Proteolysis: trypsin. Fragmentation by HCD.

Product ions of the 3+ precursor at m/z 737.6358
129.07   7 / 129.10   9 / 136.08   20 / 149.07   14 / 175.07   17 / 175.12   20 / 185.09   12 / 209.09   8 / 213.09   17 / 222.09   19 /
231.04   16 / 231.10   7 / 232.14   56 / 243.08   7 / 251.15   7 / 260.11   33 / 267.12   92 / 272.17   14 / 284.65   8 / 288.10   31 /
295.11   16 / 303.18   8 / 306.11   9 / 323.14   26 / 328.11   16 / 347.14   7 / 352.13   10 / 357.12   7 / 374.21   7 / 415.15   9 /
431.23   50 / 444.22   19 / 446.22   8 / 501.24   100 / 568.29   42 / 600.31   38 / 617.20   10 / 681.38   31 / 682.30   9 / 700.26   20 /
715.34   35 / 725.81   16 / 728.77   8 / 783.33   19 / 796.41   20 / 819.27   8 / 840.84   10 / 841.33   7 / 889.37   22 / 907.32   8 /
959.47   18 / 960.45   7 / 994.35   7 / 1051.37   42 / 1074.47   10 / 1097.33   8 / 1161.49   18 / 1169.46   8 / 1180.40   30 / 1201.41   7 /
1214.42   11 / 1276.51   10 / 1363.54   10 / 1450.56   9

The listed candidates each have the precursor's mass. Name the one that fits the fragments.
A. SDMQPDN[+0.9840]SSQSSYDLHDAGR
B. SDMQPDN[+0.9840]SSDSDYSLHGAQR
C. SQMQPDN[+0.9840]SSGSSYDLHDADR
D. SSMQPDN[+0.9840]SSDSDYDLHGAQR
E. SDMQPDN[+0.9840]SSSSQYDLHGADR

(D)
How many b and y ions match? 3 for A, 7 for B, 2 for C, 16 for D and 1 for E.

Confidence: 0.99
Annotation: y1 (175.12), y2 (303.18), y3 (374.21), y4 (431.23), y5 (568.29), y5^2 (284.65), y6 (681.38), y7 (796.41), y8 (959.47), y12^2 (682.30), y13^2 (725.81), y14^2 (783.33), y15^2 (840.84), y16^2 (889.37), b2 (175.07), b3 (306.11), b3-18 (288.10), int(PDN[+0.9840]) (328.11), int(SMQ) (347.14), int(PDN[+0.9840]S) (415.15), int(PDN[+0.9840]SSD) (617.20), immonium Y (136.08)